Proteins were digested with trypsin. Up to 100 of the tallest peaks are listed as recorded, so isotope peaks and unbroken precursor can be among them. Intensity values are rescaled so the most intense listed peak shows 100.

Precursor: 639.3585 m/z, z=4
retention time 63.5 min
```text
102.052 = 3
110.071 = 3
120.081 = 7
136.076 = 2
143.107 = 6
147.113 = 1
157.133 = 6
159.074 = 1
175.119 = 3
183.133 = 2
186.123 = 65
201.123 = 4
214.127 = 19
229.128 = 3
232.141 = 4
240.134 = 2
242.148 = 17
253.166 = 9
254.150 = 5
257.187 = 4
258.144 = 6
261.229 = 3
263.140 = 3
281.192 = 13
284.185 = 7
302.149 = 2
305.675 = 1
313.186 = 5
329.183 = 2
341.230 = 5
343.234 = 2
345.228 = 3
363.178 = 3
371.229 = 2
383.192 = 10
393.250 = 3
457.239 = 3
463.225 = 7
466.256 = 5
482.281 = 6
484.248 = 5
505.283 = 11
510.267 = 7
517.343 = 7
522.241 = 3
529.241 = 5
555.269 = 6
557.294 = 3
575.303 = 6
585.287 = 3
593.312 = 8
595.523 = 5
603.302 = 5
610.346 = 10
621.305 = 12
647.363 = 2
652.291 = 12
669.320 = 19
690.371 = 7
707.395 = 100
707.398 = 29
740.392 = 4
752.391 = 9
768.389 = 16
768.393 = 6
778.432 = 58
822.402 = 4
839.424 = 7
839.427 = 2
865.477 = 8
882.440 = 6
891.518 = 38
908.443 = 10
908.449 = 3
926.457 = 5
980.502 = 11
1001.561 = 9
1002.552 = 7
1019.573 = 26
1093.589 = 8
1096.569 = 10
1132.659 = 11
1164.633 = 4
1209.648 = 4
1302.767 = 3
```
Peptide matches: {"NVPGVETANVASLGLLQLAPGAHLGR": "near certain, 99%"}
Formula: C112H188N34O34 | Precursor error: +0.9 ppm | Cleavages seen: 13 of 25
Fragment ions: {"110.071": "Imm-H", "175.119": "y1", "186.123": "a2", "201.123": "internal SL", "232.141": "y2", "240.134": "internal VAS-H2O", "242.148": "internal LQ", "254.150": "internal VPG", "258.144": "internal VAS", "305.675": "y6 2+", "313.186": "internal QLA", "329.183": "internal ASLG", "345.228": "y3", "363.178": "internal PGAH", "371.229": "internal VASL", "383.192": "internal PGVE", "482.281": "y4", "593.312": "y6-NH3", "610.346": "y6", "690.371": "y7-NH3", "707.395": "y7", "740.392": "a8", "768.389": "b8", "778.432": "y8", "882.440": "b9", "891.518": "y9", "1019.573": "y10", "1132.659": "y11", "1302.767": "y13"}
Likely interfering peptide: LALDIEIATYR, charge 2, m/z 639.36; its peaks: y4 510.267, y6 752.391, y7 865.477, y8 980.502, y9 1093.589, y10 1164.633